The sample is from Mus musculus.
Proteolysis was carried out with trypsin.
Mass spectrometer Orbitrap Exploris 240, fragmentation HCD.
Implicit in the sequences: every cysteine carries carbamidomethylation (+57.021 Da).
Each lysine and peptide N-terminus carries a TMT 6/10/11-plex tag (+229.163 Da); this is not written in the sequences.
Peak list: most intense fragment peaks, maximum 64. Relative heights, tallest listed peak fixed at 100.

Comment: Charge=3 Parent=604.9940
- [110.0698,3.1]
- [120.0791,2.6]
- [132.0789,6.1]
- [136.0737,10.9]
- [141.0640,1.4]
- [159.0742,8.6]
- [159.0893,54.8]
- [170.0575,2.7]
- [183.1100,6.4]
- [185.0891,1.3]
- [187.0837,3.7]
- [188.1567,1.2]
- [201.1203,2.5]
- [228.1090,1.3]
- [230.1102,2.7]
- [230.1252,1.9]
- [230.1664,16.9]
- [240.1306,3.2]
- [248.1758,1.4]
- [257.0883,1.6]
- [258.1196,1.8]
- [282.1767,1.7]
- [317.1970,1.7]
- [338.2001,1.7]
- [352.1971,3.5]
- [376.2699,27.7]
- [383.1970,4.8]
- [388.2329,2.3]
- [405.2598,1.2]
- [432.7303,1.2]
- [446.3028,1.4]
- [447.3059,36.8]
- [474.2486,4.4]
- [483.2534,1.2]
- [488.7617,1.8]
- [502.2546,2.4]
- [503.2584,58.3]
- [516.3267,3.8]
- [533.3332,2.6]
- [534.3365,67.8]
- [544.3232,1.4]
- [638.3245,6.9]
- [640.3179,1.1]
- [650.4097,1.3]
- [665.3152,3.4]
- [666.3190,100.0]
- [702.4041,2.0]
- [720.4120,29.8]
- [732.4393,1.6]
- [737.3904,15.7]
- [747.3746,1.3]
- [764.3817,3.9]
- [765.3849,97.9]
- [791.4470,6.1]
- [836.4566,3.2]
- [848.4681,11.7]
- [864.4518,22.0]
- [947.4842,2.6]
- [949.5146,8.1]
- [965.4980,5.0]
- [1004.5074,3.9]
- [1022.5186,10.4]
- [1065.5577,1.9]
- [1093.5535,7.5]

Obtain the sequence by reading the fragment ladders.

The 3+ precursor ion, m/z 604.9940, has neutral mass 1811.960 Da.

y-ion series, C-terminus onward, starting at 19.018 (water plus a proton):
y1 376.2699: +357.2521 = K(+229.16)
y2 447.3059: +71.0360 = A
y3 534.3365: +87.0306 = S
y4 720.4120: +186.0755 = W
y5 791.4470: +71.0350 = A
y6 848.4681: +57.0211 = G
y7 949.5146: +101.0465 = T
MH+ minus the last y ion: 863.45 = residues not identified by this step

b ladder from the N-terminus, baseline proton = 1.007:
b1 317.1970: +316.1897 = S with the terminal +229.16
b2 388.2329: +71.0359 = A
b3 503.2584: +115.0255 = D
b4 666.3190: +163.0606 = Y
b5 765.3849: +99.0659 = V
b6 864.4518: +99.0669 = V
b7 965.4980: +101.0462 = T
b8 1022.5186: +57.0206 = G
b9 1093.5535: +71.0349 = A

It matches SADYVVTGAWSAK, which is 1811.982 Da by calculation.

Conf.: confident, 99%
Identified fragments: 136.0737 imm. Y | 141.0640 internal TG-H2O | 159.0742 internal TG | 159.0893 imm. W | 183.1100 internal VT-H2O | 201.1203 internal VT | 230.1102 internal TGA | 230.1252 internal AW-CO | 230.1664 tag ion | 258.1196 internal AW | 317.1970 b1 | 352.1971 y4-NH3^2+ | 376.2699 y1 | 388.2329 b2 | 447.3059 y2 | 503.2584 b3 | 516.3267 y3-H2O | 534.3365 y3 | 638.3245 a4 | 666.3190 b4 | 702.4041 y4-H2O | 720.4120 y4 | 737.3904 a5 | 747.3746 b5-H2O | 765.3849 b5 | 791.4470 y5 | 836.4566 a6 | 848.4681 y6 | 864.4518 b6 | 947.4842 b7-H2O | 949.5146 y7 | 965.4980 b7 | 1004.5074 b8-H2O | 1022.5186 b8 | 1065.5577 a9 | 1093.5535 b9